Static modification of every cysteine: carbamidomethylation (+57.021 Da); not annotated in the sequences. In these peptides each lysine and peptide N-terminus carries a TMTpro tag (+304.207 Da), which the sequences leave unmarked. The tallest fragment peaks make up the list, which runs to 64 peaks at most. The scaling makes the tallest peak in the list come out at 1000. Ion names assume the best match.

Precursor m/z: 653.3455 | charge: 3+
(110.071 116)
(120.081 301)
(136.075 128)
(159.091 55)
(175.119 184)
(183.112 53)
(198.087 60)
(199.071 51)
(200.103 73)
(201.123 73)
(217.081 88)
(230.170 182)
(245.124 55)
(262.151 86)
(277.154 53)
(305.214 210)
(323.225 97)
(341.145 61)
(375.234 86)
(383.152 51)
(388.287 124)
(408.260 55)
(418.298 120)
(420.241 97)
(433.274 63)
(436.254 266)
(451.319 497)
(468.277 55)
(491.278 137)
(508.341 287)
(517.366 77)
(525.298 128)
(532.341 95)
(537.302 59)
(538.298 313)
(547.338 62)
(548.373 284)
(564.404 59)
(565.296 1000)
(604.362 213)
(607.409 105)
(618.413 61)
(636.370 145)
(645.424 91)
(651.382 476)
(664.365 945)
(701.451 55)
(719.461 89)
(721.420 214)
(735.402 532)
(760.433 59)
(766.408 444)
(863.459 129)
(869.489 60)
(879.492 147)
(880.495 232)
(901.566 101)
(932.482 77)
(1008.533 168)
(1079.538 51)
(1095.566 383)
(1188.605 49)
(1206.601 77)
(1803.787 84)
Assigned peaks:
  565.30 b2
  664.37 b3
  735.40 b4
  651.38 y5
  766.41 y6
  1095.57 y9
  538.30 y4
  436.25 b1
  305.21 whole tag
  175.12 y1
  1008.53 y8
  879.49 y7
  636.37 a3
  863.46 b5
  136.08 imm. Y
  217.08 int SE
  262.15 y2
  375.23 y3
  1206.60 y10-NH3
  932.48 b6-H2O
  201.12 int LS
  200.10 int AQ
  537.30 a2
  408.26 a1
  245.12 y2-NH3
  277.15 int IY
  183.11 int LS-H2O
  199.07 int SE-H2O
  1079.54 b7
Call: MEVAQSELDIYLSR
ID confidence: 0.99
Alternative assignments: nothing close
Mods: only the fixed ones | Chemical formula: C79[13C]7H141N19[15N]2O28S | Error: -0.2 ppm | Matched intensity: 59% | Bonds covered: 13 of 13 | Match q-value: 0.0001 | Protein's organism: Mus musculus | Order not fixed by the main ion series: none

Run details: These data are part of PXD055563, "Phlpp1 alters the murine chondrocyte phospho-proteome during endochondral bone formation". The sample derives from Mus musculus. Sample details: material: chondrocytes; extract: total protein (unenriched); fraction: 10. Cleaved with trypsin. Source instrument: Orbitrap Fusion Lumos.